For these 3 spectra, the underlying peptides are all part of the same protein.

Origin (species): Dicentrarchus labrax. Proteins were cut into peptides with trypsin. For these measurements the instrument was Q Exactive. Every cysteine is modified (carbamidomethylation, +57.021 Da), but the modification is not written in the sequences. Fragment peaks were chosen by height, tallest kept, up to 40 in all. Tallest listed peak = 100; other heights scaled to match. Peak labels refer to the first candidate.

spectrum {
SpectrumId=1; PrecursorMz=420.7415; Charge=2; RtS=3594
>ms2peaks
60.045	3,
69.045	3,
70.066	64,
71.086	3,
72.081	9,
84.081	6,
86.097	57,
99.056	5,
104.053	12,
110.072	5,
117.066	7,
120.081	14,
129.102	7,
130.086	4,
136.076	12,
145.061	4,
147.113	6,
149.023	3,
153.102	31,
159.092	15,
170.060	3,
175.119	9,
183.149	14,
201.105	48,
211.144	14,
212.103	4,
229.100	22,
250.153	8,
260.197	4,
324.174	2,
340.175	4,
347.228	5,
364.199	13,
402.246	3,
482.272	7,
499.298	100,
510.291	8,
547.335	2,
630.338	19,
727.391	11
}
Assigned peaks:
70.066 immonium P
86.097 immonium L/I
104.053 immonium M
175.119 y(1)
183.149 a(2)
201.105 int(PM-CO)
211.144 b(2)
212.103 int(PN)
229.100 int(PM)
250.153 y(4)^2
324.174 b(3)-H2O
364.199 y(6)^2
402.246 y(3)
482.272 y(4)-NH3
499.298 y(4)
630.338 y(5)
727.391 y(6)
Proposed peptides:
  LPMPNLR (99%)

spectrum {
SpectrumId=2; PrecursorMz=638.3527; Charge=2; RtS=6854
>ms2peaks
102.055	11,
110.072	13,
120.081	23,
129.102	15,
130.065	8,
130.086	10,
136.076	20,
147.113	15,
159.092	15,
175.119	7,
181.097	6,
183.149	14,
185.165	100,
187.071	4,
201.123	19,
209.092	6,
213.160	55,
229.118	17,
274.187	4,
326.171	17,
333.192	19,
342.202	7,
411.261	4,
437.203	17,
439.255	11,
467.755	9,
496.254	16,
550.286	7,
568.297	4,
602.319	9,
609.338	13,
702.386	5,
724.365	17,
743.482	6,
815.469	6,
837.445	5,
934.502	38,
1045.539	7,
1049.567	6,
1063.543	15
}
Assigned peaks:
102.055 immonium E
129.102 y(1)-H2O
130.086 y(1)-NH3
136.076 immonium Y
147.113 y(1)
159.092 immonium W
185.165 a(2)
201.123 int(VE-CO)
213.160 b(2)
229.118 int(VE)
326.171 int(VEP)
333.192 y(2)
342.202 b(3)
411.261 a(4)
439.255 b(4)
467.755 y(7)^2
496.254 y(3)
602.319 int(PIDLY)
609.338 y(4)
724.365 y(5)
837.445 y(6)
934.502 y(7)
1045.539 y(8)-H2O
1063.543 y(8)
Proposed peptides:
  IVEPIDLYWK (99%)

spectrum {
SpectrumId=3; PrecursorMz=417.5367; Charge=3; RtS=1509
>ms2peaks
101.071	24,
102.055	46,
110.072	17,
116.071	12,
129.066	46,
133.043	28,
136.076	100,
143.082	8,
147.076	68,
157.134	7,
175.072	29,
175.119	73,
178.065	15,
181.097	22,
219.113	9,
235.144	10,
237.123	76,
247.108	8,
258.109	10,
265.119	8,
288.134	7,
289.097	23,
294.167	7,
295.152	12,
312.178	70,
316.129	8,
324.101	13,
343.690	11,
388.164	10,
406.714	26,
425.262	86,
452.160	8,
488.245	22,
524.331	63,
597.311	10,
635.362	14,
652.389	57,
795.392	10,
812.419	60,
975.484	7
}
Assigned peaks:
101.071 immonium Q
110.072 immonium H
133.043 immonium C(cam)
136.076 immonium Y
147.076 a(2)
175.072 b(2)
175.119 y(1)
237.123 int(TY-CO)
247.108 int(TY-H2O)
258.109 b(3)-H2O
265.119 int(TY)
289.097 int(CQ)
294.167 y(2)-H2O
295.152 y(2)-NH3
312.178 y(2)
324.101 int(YC)
388.164 int(CQV)
406.714 y(6)^2
425.262 y(3)
452.160 int(YCQ)
488.245 y(7)^2
524.331 y(4)
635.362 y(5)-NH3
652.389 y(5)
795.392 y(6)-NH3
812.419 y(6)
975.484 y(7)
Proposed peptides:
  SSTYCQVIHR (99%)

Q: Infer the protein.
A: Methanethiol oxidase (selenbp1, A0A8C4DN00).

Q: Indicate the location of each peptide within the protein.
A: SSTYCQVIHR (68-77), LPMPNLR (78-84), IVEPIDLYWK (136-145).

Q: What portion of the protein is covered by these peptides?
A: 27/488 residues (6%).